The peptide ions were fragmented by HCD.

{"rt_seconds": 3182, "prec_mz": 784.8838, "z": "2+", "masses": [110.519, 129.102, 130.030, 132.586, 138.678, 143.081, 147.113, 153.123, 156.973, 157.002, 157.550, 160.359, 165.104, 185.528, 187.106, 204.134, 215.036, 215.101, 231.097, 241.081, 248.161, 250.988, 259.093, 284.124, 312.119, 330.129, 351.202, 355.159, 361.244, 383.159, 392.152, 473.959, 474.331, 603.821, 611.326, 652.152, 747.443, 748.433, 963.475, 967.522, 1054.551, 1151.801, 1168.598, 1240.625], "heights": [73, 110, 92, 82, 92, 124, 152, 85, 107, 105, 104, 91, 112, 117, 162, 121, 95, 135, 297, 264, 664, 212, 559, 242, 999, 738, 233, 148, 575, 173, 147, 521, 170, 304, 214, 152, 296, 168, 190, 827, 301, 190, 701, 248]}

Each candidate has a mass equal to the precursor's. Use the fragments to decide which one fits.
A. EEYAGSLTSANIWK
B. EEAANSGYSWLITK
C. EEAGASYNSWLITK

Which one? B, EEAANSGYSWLITK. How many b and y ions does each candidate match? 2 for A, 10 for B and 7 for C.

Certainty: 99%
What each peak is:
147.11,y1
248.16,y2
361.24,y3
474.33,y4
747.44,y6
967.52,y8
1054.55,y9
1168.60,y10
259.09,b2
330.13,b3
129.10,y1-H2O
611.33,y11-H2O++
241.08,b2-H2O
312.12,b3-H2O
383.16,b4-H2O
231.10,a2
143.08,int(AA)